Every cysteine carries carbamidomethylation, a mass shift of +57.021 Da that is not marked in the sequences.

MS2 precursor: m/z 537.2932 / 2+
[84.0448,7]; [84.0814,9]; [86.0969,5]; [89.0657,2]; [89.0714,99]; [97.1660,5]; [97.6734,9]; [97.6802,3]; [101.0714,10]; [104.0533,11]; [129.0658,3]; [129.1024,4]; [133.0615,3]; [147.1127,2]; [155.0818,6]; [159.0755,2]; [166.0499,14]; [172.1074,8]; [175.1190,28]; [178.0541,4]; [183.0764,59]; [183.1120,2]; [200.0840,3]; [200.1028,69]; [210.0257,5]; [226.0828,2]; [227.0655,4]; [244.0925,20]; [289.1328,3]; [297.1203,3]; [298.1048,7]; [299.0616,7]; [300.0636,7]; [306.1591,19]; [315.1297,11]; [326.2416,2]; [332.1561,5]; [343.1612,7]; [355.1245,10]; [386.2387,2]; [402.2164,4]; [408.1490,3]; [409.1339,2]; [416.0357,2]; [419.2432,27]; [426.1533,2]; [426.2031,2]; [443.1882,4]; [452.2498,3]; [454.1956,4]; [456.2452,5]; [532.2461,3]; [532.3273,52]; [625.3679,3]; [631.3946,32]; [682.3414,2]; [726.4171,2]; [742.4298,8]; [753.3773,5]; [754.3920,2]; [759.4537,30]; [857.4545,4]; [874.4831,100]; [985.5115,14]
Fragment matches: 175.12 y1 +R, 306.16 y2 +M, 419.24 y3 +L, 532.33 y4 +L, 631.39 y5 +V, 759.45 y6 +Q, 874.48 y7 +D, 200.10 b2 +AQ, 315.13 b3 +D, 443.19 b4 +Q, 289.13 y2-NH3, 402.22 y3-NH3, 742.43 y6-NH3, 857.45 y7-NH3, 985.51 y8-NH3, 183.08 b2-NH3, 297.12 b3-H2O, 298.10 b3-NH3, 172.11 a2, 244.09 internal-QD, 326.24 internal-VLL, 343.16 internal-DQV, 456.25 internal-DQVL, 84.04 imm(Q-NH3), 86.10 imm(L/I), 101.07 imm(Q), 104.05 imm(M)
Shortlist:
1. AQDQVLLMR | 0.99
Modifications: none
Chemical formula: C45H80N14O14S
Calculated monoisotopic mass: 1072.5699 Da
Explained intensity: 69%
Source protein: G domain-containing protein (LtaPh_3232400, A0A640KQH9)
Protein positions: 248-256
Species: Leishmania tarentolae
Measured neutral mass: 1072.572 Da
Residues the ladder does not order: A1-Q2
Likely also present: KSAVPAATMATEFSAK (3+, m/z 537.28): 147.11 y1, 386.24 b4, 452.25 y4, 625.37 b7, 682.34 y6, 726.42 b8, 753.38 y7

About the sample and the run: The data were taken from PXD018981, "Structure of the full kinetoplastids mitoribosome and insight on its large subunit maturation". Organisms in this study: Leishmania tarentolae and Trypanosoma cruzi cruzi. Proteins were cut into peptides with trypsin. Instrument and fragmentation method: Q Exactive, HCD.